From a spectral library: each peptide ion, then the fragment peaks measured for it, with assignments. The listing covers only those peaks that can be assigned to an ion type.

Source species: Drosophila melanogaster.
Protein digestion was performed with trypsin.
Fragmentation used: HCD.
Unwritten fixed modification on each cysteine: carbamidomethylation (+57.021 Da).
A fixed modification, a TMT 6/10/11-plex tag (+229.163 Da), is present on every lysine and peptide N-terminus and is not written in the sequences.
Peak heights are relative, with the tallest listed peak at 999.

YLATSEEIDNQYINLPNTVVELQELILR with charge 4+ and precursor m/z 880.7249
136.08 567 Imm-Y
175.12 640 y1
201.12 309 internal-TV
212.10 303 internal-PN
229.12 347 internal-ID
230.08 199 internal-DN
230.17 752 whole tag
242.15 288 internal-LQ
243.11 162 internal-NQ
243.13 185 internal-EI
258.11 159 internal-QE
288.20 225 y2
295.14 410 internal-PNT-H2O
313.15 271 internal-PNT
358.14 186 internal-DNQ
391.20 245 internal-YIN
393.24 177 b1
506.32 340 b2
514.37 159 y4
577.36 525 b3
643.41 253 y5
678.41 286 b4
747.42 215 b5-H2O
765.44 268 b5
771.47 439 y6
876.47 157 precursor-NH3++++
884.56 571 y7
894.48 609 b6
995.52 170 a7
1013.60 509 y8
1023.52 999 b7
1112.67 831 y9
1136.61 238 b8
1251.63 357 b9
1312.78 245 y11
1523.88 481 y13
Confidence in the match: 99%

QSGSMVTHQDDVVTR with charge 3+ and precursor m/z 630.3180
110.07 999 Imm-H
112.09 90 Imm-R-NH3
158.09 122 y1-NH3
175.12 571 y1
230.17 776 whole tag
259.14 71 y2-NH3
358.23 91 b1
474.31 178 y4
589.31 298 b4
692.36 96 a5
704.36 198 y6
720.36 289 b5
819.42 141 b6
832.42 145 y7
902.46 78 b7-H2O
920.48 74 b7
969.47 72 y8
Confidence in the match: 99%

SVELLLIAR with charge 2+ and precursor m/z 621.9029
158.09 294 y1-NH3
175.12 531 y1
229.13 198 y2-NH3
230.17 721 whole tag
317.20 468 b1
517.32 287 a3
545.31 999 b3
658.40 904 b4
771.48 558 b5
Confidence in the match: 95%